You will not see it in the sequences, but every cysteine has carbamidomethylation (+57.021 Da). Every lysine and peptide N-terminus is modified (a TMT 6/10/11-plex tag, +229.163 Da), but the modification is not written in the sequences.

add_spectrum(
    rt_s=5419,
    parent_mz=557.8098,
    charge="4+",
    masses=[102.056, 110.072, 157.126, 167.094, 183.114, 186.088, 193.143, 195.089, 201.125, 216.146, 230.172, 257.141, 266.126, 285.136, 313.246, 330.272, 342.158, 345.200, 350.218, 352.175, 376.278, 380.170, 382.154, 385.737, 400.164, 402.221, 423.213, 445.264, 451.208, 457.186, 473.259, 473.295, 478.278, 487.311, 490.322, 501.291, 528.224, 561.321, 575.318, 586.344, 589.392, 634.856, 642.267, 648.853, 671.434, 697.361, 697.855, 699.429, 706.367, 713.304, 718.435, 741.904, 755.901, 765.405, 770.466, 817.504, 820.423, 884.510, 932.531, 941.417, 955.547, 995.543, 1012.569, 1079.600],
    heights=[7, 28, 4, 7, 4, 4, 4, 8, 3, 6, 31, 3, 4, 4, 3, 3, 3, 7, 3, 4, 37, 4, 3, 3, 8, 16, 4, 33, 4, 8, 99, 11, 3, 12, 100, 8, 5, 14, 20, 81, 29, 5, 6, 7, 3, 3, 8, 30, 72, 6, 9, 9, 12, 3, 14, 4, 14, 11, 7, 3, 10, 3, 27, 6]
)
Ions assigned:
102.056 Imm-E
110.072 Imm-H
167.094 internal GH-CO
186.088 internal AN
195.089 internal GH
230.172 whole tag
257.141 internal HF-CO
266.126 internal AGH
285.136 internal HF
342.158 internal GHF
345.200 b1
376.278 y1
380.170 internal NAGH
400.164 internal HFD
402.221 b2
445.264 a3
457.186 internal GHFD
473.259 b3
473.295 y2-NH3
490.322 y2
575.318 b10^2
586.344 b4
589.392 y3
648.853 b11^2
671.434 a5
697.361 b12-H2O^2
697.855 b12-NH3^2
699.429 b5
706.367 b12^2
718.435 y4
755.901 b13^2
765.405 y12^2
770.466 b6
817.504 y5
820.423 b14^2
884.510 b7
932.531 y6
955.547 b8
995.543 b9-NH3
1012.569 b9
1079.600 y7
Hits:
- DGAILANAGHFDVEVNK [99%]
Mods: only the fixed ones | Theoretical neutral mass: 2227.2003 Da | Precursor mass error: +4.4 ppm | Matched intensity: 87% | Bond coverage: 16 of 16 | Protein: Adenosylhomocysteinase (ahcY, B8G010) | Species: Desulfitobacterium hafniense | Observed mass: 2227.210 Da | Order not shown by the fragments: none

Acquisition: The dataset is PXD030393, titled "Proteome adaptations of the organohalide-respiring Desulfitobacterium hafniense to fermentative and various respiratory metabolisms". The material is from Desulfitobacterium hafniense DCB-2. Conditions of this sample: strain: DCB-2; material: cells; extract: OFF-Gel peptide fraction; fraction: 02. For digestion, trypsin was used. The peptide ions were fragmented by HCD; the mass spectrometer was Orbitrap Fusion Lumos.